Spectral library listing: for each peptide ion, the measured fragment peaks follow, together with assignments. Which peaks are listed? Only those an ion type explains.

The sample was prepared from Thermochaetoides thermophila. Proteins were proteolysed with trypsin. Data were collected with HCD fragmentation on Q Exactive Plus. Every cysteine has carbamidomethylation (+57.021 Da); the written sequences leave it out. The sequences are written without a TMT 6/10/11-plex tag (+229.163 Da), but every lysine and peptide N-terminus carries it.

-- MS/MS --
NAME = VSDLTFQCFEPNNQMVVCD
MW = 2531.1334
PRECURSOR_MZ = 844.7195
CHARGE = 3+
#;peak_mz;INTENSITY;annotation
1;120.080;77;imm F
2;133.043;36;imm C(cam)
3;212.102;21;PN internal
4;230.169;32;intact tag
5;243.108;8;NQ internal
6;260.105;33;QM internal
7;276.064;22;y2-H2O
8;276.133;13;FQ internal
9;294.074;100;y2
10;326.145;17;PNN internal
11;329.237;8;b1
12;393.142;18;y3
13;454.203;43;PNNQ internal
14;531.296;40;b3
15;585.243;20;PNNQM internal
16;644.379;38;b4
17;684.312;16;PNNQMV internal
18;727.416;35;b5-H2O
19;745.427;97;b5
20;864.502;11;a6
21;874.490;13;b6-H2O
22;892.495;53;b6
23;992.562;11;a7
24;1020.554;54;b7
25;1152.583;10;a8
26;1180.579;20;b8
27;1327.650;15;b9
28;1456.694;47;b10
Confidence: 99%

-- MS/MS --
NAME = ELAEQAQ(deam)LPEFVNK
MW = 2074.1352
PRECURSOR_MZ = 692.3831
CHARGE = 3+
#;peak_mz;INTENSITY;annotation
1;102.055;6;imm E
2;120.080;10;imm F
3;199.107;17;PE-CO internal
4;200.102;4;QA internal
5;201.086;10;AE internal
6;227.102;42;PE internal
7;230.170;24;intact tag
8;240.097;3;EQ-H2O internal
9;258.107;4;EQ internal
10;359.212;6;b1
11;374.170;19;PEF internal
12;376.274;34;y1
13;472.296;16;b2
14;481.778;22;y6 2+
15;490.318;62;y2
16;543.333;45;b3
17;589.386;35;y3
18;644.380;5;a4
19;672.375;47;b4
20;736.454;38;y4
21;772.439;6;a5
22;800.434;53;b5
23;843.480;4;a6
24;847.486;5;y5-H2O
25;865.497;19;y5
26;871.470;46;b6
27;945.524;6;y6-NH3
28;962.549;89;y6
29;972.518;11;a7
30;983.495;4;b7-NH3
31;1000.514;100;b7
32;1075.633;5;y7
33;1085.606;5;a8
34;1113.597;34;b8
Confidence: 98%

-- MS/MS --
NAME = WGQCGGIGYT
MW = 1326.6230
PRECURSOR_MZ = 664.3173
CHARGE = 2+
#;peak_mz;INTENSITY;annotation
1;120.065;5;y1
2;133.043;2;imm C(cam)
3;136.075;60;imm Y
4;143.118;4;GI-CO internal
5;171.112;2;GI internal
6;193.097;25;GY-CO internal
7;221.091;7;GY internal
8;228.133;1;GGI internal
9;230.170;9;intact tag
10;265.117;8;y2-H2O
11;275.080;3;CGG internal
12;283.128;8;y2
13;322.139;20;y3-H2O
14;416.248;6;b1
15;473.270;4;b2
16;573.334;4;a3
17;601.328;16;b3
18;655.309;2;prec-H2O 2+
19;733.364;4;a4
20;761.359;9;b4
21;818.380;12;b5
22;847.406;9;a6
23;858.370;2;b6-NH3
24;875.401;100;b6
25;960.490;27;a7
26;988.485;24;b7
27;1017.514;3;a8
28;1045.507;49;b8
Confidence: 99%

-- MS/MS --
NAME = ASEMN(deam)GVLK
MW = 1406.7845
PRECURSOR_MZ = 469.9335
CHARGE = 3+
#;peak_mz;INTENSITY;annotation
1;104.053;9;imm M
2;230.170;14;intact tag
3;245.183;3;y2 2+
4;301.206;5;b1
5;376.275;73;y1
6;388.238;8;b2
7;489.287;11;a3
8;489.358;100;y2
9;499.270;3;b3-H2O
10;517.281;55;b3
11;588.427;9;y3
12;620.324;5;a4
13;630.311;4;b4-H2O
14;645.448;7;y4
15;648.321;29;b4
16;760.475;9;y5
17;763.349;13;b5
18;792.375;13;a6
19;802.359;3;b6-H2O
20;820.369;60;b6
21;891.443;6;a7
22;919.438;8;b7
Confidence: 99%

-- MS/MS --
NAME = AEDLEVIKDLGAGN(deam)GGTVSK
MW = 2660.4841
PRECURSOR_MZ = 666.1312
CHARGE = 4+
#;peak_mz;INTENSITY;annotation
1;102.055;3;imm E
2;173.128;3;TV-CO internal
3;201.123;2;TV internal
4;230.077;2;GN(deam)G internal
5;230.170;11;intact tag
6;281.691;2;y3 2+
7;351.721;2;y5-H2O 2+
8;376.275;24;y1
9;463.307;100;y2
10;466.255;3;y8-H2O 2+
11;473.292;5;KD internal
12;545.276;15;b3
13;562.375;31;y3
14;586.376;8;IKD internal
15;658.360;10;b4
16;663.424;5;y4
17;678.910;16;b8 2+
18;685.443;3;VIKD internal
19;720.445;5;y5
20;736.424;38;b9 2+
21;777.466;3;y6
22;787.403;23;b5
23;792.966;17;b10 2+
24;821.477;21;b11 2+
25;831.974;2;y13 2+
26;856.995;16;b12 2+
27;885.506;12;b13 2+
28;886.473;11;b6
29;892.496;2;y7
30;931.505;2;y8-H2O
31;943.019;8;b14 2+
32;949.517;3;y8
33;971.531;6;b15 2+
34;999.554;2;b7
35;1000.041;6;b16 2+
36;1041.559;9;b17-H2O 2+
37;1050.566;3;b17 2+
38;1077.574;2;y10
Confidence: 90%